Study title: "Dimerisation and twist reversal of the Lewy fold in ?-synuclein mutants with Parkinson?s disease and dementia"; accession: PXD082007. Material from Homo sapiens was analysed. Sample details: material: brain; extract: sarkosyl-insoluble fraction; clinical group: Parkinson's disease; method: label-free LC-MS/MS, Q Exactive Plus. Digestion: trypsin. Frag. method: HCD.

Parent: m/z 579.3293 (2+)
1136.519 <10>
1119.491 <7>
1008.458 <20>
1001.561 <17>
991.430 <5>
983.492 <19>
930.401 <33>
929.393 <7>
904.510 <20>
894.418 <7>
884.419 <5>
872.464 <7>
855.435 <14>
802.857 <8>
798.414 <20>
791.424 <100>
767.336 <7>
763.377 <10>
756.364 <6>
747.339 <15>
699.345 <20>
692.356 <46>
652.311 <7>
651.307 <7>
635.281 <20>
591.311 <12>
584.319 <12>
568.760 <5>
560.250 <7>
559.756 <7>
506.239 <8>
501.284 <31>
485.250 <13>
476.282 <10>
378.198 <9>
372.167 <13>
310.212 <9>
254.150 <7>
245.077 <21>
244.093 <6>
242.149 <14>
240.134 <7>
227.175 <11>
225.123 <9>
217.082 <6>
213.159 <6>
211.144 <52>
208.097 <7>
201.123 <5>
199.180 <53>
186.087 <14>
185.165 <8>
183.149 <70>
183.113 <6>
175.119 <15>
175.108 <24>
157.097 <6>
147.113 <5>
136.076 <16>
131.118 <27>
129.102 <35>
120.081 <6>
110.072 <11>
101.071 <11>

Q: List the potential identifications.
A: GVPIVTDSTLR, very strong

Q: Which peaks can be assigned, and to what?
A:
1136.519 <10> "unknown"
1119.491 <7> "unknown"
1008.458 <20> "unknown"
1001.561 <17> "y9"
991.430 <5> "unknown"
983.492 <19> "unknown"
930.401 <33> "unknown"
929.393 <7> "unknown"
904.510 <20> "y8"
894.418 <7> "unknown"
884.419 <5> "unknown"
872.464 <7> "unknown"
855.435 <14> "unknown"
802.857 <8> "unknown"
798.414 <20> "unknown"
791.424 <100> "y7"
767.336 <7> "unknown"
763.377 <10> "unknown"
756.364 <6> "unknown"
747.339 <15> "unknown"
699.345 <20> "unknown"
692.356 <46> "y6"
652.311 <7> "unknown"
651.307 <7> "unknown"
635.281 <20> "unknown"
591.311 <12> "y5"
584.319 <12> "unknown"
568.760 <5> "unknown"
560.250 <7> "unknown"
559.756 <7> "unknown"
506.239 <8> "unknown"
501.284 <31> "y9^2"
485.250 <13> "unknown"
476.282 <10> "y4"
378.198 <9> "unknown"
372.167 <13> "unknown"
310.212 <9> "internal-VPI"
254.150 <7> "b3"
245.077 <21> "unknown"
244.093 <6> "unknown"
242.149 <14> "unknown"
240.134 <7> "unknown"
227.175 <11> "unknown"
225.123 <9> "unknown"
217.082 <6> "unknown"
213.159 <6> "unknown"
211.144 <52> "unknown"
208.097 <7> "unknown"
201.123 <5> "unknown"
199.180 <53> "unknown"
186.087 <14> "unknown"
185.165 <8> "unknown"
183.149 <70> "unknown"
183.113 <6> "unknown"
175.119 <15> "y1"
175.108 <24> "unknown"
157.097 <6> "b2"
147.113 <5> "unknown"
136.076 <16> "unknown"
131.118 <27> "unknown"
129.102 <35> "a2"
120.081 <6> "unknown"
110.072 <11> "unknown"
101.071 <11> "unknown"